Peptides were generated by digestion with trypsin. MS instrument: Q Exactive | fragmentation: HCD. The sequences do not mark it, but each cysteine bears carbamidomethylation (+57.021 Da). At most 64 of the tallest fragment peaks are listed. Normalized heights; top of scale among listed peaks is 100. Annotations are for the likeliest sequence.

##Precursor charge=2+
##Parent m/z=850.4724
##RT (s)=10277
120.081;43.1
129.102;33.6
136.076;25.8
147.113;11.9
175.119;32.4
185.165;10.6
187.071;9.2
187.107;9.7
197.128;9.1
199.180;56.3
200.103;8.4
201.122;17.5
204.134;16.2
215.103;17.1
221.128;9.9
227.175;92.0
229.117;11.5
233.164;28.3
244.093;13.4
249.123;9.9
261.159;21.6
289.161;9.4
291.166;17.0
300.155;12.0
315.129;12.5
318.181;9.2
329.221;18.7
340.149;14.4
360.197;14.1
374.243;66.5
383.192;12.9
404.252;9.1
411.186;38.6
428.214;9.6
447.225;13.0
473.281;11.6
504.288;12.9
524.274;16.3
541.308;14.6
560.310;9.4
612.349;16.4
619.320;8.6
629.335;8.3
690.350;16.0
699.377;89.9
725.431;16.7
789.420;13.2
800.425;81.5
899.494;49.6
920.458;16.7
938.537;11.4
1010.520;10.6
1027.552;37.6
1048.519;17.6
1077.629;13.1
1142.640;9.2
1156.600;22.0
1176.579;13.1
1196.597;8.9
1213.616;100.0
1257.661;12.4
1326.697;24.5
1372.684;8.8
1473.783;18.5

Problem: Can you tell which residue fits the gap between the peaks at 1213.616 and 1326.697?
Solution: Here the gap is 113.081, a match for leucine or isoleucine (L/I) with its residue mass of 113.084.

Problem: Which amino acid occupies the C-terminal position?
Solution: R = arginine.

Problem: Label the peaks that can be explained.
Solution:
| m/z | ion |
|---|---|
| 175.12 | y1 +R |
| 289.16 | y2 +N |
| 360.20 | y3 +A |
| 473.28 | y4 +L |
| 699.38 | y6 +PE |
| 800.43 | y7 +T |
| 899.49 | y8 +V |
| 1027.55 | y9 +Q |
| 1156.60 | y10 +E |
| 1213.62 | y11 +G |
| 1326.70 | y12 +L |
| 227.18 | b2 +II |
| 374.24 | b3 +F |
| 1010.52 | y9-NH3 |
| 1196.60 | y11-NH3 |
| 199.18 | a2 |
| 187.07 | internal-GE |
| 201.12 | internal-VT |
| 233.16 | internal-IF-CO |
| 261.16 | internal-IF |
| 300.16 | internal-LGE |
| 315.13 | internal-GEQ |
| 318.18 | internal-FLG |
| 428.21 | internal-LGEQ |
| 447.23 | internal-FLGE |
| 120.08 | imm. F |

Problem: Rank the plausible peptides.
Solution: IIFLGEQVTPELANR, 0.99

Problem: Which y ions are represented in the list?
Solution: y1, y2, y3, y4, y6, y7, y8, y9, y10, y11 and y12.

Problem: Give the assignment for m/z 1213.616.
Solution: Ion y11 is the peak at m/z 1213.616: the last 11 residues (GEQVTPELANR), charge 1+.

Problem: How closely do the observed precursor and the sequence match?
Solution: Expected m/z 850.4725; deviation -0.1 ppm.

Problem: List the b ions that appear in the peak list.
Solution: b2 and b3.